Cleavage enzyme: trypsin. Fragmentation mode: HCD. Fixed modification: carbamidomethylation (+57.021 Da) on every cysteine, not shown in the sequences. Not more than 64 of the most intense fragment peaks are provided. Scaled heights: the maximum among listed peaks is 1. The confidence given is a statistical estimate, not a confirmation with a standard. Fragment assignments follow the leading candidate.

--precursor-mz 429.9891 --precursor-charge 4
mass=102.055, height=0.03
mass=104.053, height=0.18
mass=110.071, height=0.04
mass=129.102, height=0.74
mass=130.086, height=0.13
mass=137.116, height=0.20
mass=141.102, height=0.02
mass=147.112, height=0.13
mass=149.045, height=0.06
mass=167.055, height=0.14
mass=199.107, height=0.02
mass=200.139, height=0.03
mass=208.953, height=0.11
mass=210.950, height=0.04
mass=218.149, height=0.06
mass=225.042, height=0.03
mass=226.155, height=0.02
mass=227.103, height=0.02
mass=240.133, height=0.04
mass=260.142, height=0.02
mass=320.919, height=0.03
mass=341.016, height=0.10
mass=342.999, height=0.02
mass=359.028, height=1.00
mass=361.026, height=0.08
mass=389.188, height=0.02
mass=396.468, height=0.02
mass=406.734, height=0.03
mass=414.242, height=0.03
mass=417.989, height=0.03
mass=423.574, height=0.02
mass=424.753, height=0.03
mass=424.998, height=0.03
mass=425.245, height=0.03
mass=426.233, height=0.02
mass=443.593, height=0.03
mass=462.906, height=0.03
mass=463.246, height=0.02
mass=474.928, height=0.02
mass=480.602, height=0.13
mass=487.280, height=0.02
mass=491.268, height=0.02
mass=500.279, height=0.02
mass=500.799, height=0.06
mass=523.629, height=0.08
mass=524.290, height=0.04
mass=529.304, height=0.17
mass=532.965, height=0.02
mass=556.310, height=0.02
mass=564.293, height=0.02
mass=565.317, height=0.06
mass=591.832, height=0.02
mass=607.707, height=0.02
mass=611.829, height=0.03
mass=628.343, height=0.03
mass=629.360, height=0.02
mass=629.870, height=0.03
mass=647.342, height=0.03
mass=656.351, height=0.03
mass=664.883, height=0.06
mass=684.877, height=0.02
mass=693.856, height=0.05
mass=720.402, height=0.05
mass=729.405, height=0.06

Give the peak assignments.
147.112 -> y1+ +K; 218.149 -> y2+ +A; 500.799 -> y8++; 629.360 -> y10++ +KE; 664.883 -> y11++ +A; 443.593 -> y11+++; 729.405 -> y12++ +E; 529.304 -> y13+++ +K; 260.142 -> b2+ +MK; 389.188 -> b3+ +E; 565.317 -> b9++; 693.856 -> b11++ +EQ; 462.906 -> b11+++; 524.290 -> b13+++ +IA; 129.102 -> y1-H2O+; 130.086 -> y1-NH3+; 200.139 -> y2-H2O+; 720.402 -> y12-H2O++; 556.310 -> b9-H2O++; 414.242 -> EKR internal; 102.055 -> imm(E); 104.053 -> imm(M)

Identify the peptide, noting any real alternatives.
1. MKEAKEKRQEQIAK [firm, 99%]

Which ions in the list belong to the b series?
b2, b3, b9, b11 and b13.

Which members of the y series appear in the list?
y1, y2, y8, y10, y11, y12 and y13.